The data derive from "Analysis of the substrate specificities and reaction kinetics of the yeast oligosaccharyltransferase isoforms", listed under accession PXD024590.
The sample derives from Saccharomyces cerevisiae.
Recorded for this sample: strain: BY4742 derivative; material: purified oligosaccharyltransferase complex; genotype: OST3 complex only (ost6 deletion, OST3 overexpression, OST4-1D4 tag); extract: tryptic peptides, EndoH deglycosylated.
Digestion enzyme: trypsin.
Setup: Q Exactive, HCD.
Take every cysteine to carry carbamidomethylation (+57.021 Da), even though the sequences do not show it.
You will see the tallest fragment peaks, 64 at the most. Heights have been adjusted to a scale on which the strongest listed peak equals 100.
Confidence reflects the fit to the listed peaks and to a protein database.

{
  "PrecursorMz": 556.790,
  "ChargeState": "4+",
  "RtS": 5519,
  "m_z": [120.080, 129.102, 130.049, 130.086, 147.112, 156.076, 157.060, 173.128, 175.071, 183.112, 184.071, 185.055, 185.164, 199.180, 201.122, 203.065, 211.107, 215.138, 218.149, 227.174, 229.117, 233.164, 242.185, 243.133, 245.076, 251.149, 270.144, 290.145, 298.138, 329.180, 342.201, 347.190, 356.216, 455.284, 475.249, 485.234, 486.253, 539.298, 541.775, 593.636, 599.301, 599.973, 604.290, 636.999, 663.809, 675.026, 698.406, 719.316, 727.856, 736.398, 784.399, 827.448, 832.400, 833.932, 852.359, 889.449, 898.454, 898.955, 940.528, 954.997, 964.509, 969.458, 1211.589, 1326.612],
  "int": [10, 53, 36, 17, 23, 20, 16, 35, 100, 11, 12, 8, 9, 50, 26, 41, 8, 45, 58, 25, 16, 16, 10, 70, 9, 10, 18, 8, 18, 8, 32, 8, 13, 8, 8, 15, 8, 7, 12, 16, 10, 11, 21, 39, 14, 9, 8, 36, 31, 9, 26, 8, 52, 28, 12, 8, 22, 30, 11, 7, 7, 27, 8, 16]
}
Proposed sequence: DSILEVLKDELHLDEQEAK
Probability correct: 99%
Chemical formula: C96H158N24O36 | Protein match: NADPH--cytochrome P450 reductase (NCP1, P16603) | Stretches of unproven order: D1-S2
Fragment matches: 147.112 (y(1)+), 218.149 (y(2)+), 347.190 (y(3)+), 475.249 (y(4)+), 604.290 (y(5)+), 719.316 (y(6)+), 832.400 (y(7)+), 969.458 (y(8)+), 485.234 (y(8)++), 541.775 (y(9)++), 1211.589 (y(10)+), 1326.612 (y(11)+), 663.809 (y(11)++), 727.856 (y(12)++), 784.399 (y(13)++), 833.932 (y(14)++), 898.454 (y(15)++), 599.301 (y(15)+++), 954.997 (y(16)++), 636.999 (y(16)+++), 203.065 (b(2)+), 129.102 (y(1)-H2O+), 130.086 (y(1)-NH3+), 201.122 (y(2)-NH3+), 329.180 (y(3)-H2O+), 889.449 (y(15)-H2O++), 185.055 (b(2)-H2O+), 298.138 (b(3)-H2O+), 175.071 (a(2)+), 199.180 (internal IL-CO), 211.107 (internal EV-H2O), 215.138 (internal LE-CO), 227.174 (internal IL), 229.117 (internal EV), 242.185 (internal LK), 243.133 (internal LE), 245.076 (internal DE), 251.149 (internal LH), 342.201 (internal LEV), 356.216 (internal ILE), 455.284 (internal ILEV), 486.253 (internal LKDE), 898.955 (y(15)++ isotope)